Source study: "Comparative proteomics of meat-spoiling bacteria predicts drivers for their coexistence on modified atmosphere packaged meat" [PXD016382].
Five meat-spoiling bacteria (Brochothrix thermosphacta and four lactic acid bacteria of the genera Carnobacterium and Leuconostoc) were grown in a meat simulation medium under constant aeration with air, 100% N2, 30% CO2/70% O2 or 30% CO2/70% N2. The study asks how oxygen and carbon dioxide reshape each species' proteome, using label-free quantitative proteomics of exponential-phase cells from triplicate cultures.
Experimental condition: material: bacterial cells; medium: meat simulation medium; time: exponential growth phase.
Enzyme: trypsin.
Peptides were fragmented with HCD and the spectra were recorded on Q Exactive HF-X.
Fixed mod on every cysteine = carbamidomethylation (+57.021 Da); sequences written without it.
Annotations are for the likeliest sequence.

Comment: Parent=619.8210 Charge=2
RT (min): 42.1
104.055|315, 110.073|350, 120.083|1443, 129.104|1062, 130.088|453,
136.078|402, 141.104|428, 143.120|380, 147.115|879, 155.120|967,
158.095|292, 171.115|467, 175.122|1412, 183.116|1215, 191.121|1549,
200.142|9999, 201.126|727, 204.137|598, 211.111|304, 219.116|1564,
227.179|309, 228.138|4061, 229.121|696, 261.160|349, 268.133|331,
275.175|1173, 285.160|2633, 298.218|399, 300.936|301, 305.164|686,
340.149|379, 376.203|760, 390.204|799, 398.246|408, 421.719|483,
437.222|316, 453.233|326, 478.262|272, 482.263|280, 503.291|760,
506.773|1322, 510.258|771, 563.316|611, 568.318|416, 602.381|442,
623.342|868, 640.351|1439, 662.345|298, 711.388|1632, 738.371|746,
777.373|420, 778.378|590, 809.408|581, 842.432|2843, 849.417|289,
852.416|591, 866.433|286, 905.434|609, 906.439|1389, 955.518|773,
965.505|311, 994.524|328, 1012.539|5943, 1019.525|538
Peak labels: none made
First choice: not identified
Neutral mass: 1237.627 Da